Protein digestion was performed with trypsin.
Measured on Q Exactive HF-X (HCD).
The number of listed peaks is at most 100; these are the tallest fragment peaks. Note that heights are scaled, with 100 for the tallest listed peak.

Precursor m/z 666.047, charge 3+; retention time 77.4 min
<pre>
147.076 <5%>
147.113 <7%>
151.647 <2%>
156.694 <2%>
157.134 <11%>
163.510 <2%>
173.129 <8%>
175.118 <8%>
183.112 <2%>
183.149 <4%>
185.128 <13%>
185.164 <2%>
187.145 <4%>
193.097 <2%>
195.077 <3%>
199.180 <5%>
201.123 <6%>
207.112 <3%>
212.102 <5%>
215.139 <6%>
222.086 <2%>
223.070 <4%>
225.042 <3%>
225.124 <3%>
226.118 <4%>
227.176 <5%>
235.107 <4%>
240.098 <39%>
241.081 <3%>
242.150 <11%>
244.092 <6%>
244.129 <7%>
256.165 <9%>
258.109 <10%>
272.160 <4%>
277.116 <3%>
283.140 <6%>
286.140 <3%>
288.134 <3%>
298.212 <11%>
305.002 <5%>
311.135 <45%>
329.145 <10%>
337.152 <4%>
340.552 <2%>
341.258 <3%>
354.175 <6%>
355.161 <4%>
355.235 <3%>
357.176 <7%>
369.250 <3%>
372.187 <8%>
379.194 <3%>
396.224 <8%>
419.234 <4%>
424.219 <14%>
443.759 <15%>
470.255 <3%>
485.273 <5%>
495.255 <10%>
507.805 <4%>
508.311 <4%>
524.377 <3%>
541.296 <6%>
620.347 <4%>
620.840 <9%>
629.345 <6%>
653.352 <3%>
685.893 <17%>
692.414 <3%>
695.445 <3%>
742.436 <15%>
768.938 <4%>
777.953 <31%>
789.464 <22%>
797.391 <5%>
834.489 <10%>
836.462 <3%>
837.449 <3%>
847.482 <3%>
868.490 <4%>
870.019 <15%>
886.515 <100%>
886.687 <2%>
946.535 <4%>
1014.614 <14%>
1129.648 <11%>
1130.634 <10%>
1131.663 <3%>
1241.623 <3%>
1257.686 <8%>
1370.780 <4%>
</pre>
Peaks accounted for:
886.515 y_8+
311.135 b_3-H2O+
240.098 b_2-H2O+
777.953 y_14++
789.464 y_7+
685.893 y_12++
742.436 y_13++
443.759 y_8++
870.019 y_16++
424.219 b_4-H2O+
1014.614 y_9+
185.128 int(AI)
1129.648 y_10+
157.134 int(AI-CO)
242.150 int(LQ)
298.212 int(IAL)
834.489 y_15++
258.109 b_2+
495.255 b_5-H2O+
329.145 b_3+
256.165 int(AIA)
620.840 y_11-NH3++
1257.686 y_11+
175.118 y_1+
372.187 int(QDK)
357.176 int(LQD)
244.129 int(DK)
244.092 int(QD)
629.345 y_11++
199.180 int(LL-CO)
227.176 int(LL)
485.273 int(LQDK)
508.311 y_9++ iso1
1370.780 y_12+
620.347 y_11-H2O++
868.490 y_8-H2O+
768.938 y_14-H2O++
507.805 y_9++
369.250 int(AIAL)
241.081 b_2-NH3+
692.414 y_6+
355.235 int(LLQ)
Ranked matches:
  EQAIALLQDKPPGTFVIR, 0.99
Modifications: none
Chemical formula: C91H150N24O26
Theoretical neutral mass: 1995.1153 Da
Intensity explained: 74%
Residues whose order the peaks leave open: E1-Q2, G13-I17